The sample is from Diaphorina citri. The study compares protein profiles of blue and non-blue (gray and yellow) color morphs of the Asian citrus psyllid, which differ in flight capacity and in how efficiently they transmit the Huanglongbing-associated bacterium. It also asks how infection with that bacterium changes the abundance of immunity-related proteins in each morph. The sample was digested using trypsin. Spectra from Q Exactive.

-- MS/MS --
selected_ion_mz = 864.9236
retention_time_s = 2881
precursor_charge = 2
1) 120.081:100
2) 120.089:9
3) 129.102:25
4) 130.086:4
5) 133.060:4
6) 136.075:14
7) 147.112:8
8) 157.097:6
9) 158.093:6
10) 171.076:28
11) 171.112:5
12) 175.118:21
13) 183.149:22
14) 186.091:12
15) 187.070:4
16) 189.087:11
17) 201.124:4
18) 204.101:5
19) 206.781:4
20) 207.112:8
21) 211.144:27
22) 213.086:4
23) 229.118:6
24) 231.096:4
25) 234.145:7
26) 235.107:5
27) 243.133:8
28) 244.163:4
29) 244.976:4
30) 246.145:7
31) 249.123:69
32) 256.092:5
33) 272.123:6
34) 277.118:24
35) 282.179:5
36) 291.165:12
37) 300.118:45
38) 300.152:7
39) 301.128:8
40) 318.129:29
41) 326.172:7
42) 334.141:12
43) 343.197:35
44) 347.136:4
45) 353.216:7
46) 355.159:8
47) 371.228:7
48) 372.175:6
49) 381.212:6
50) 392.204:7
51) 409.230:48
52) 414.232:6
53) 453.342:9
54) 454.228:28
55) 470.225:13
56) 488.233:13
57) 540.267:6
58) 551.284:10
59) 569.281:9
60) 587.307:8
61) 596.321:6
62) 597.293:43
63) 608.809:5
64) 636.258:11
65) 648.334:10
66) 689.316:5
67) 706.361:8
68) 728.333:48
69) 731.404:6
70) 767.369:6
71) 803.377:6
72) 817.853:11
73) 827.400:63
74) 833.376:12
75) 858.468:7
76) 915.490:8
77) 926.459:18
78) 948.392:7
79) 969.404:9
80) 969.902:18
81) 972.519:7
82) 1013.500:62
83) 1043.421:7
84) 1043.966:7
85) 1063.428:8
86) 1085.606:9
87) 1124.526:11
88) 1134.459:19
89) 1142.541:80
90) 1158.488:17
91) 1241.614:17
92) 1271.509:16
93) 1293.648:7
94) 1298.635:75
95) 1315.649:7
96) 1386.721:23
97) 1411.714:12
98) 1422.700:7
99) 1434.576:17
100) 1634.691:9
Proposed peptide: STELGVESVVMGMPHR
Confidence: confident
Modified residues: none
Elemental formula: C72H121N21O24S2
Calculated monoisotopic mass: 1727.8335 Da
Mass error: -0.5 ppm
Share of listed intensity explained: 47%
Protein match: 2-oxoglutarate dehydrogenase complex component E1 (LOC103513217, A0A3Q0J1F0)
Position in protein: 308-323
Organism: Diaphorina citri
Measured neutral mass: 1727.833 Da
Stretches of unproven order: S1-T2, P14-H15
Explained peaks: internal GV-CO at 129.102 | internal GV at 157.097 | y1-NH3 at 158.093 | b2-H2O at 171.076 | internal LG at 171.112 | y1 at 175.118 | b2 at 189.087 | internal VE-CO at 201.124 | internal TE-H2O at 213.086 | internal VE at 229.118 | internal TE at 231.096 | internal EL at 243.133 | b3-H2O at 300.118 | b3 at 318.129 | y3-NH3 at 392.204 | y3 at 409.230 | b5-H2O at 470.225 | b5 at 488.233 | y4 at 540.267 | b6 at 587.307 | y5 at 597.293 | y13++ at 706.361 | y6 at 728.333 | b8 at 803.377 | y7 at 827.400 | y8 at 926.459 | y9 at 1013.500 | y10-H2O at 1124.526 | y10 at 1142.541 | y11 at 1241.614 | y12 at 1298.635 | y13 at 1411.714